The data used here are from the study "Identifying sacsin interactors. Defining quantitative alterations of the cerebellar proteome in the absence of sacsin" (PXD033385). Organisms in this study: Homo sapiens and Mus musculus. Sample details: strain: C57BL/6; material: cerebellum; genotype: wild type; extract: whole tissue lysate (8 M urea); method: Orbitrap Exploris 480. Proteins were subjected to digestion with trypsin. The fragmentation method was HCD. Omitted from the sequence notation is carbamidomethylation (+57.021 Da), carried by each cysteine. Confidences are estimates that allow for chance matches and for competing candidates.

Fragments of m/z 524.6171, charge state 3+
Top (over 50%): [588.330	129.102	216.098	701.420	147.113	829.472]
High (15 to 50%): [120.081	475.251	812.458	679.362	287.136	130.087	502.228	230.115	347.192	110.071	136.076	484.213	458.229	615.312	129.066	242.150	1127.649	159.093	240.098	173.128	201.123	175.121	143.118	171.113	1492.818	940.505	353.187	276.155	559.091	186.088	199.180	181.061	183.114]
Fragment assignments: y1-18 = 129.102, y1-17 = 130.087, int(GI-28) = 143.118, y1 = 147.113, int(GI) = 171.113, int(QG) = 186.088, b2 = 216.098, int(QT) = 230.115, int(IQ) = 242.150, y2 = 276.155, int(TQG) = 287.136, y3 = 347.192, y4-17 = 458.229, y4 = 475.251, b5-18 = 484.213, b5 = 502.228, y5 = 588.330, b6 = 615.312, y6 = 701.420, y7-17 = 812.458, y7 = 829.472, y8-17 = 940.505, y10 = 1127.649
Suggested sequence: SQTQGIQQLLQAEK [99%]
PTMs: none
Elemental formula: C66H114N20O24
Monoisotopic mass: 1570.8315 Da
Mass error: -1.3 ppm
Explained intensity: 69%
Bonds covered: 11 of 13
Taxon: Mus musculus
Precursor neutral mass: 1570.829 Da
Cleavage: one end was not made by the enzyme
Order taken from the database: S1-Q2, T3-Q4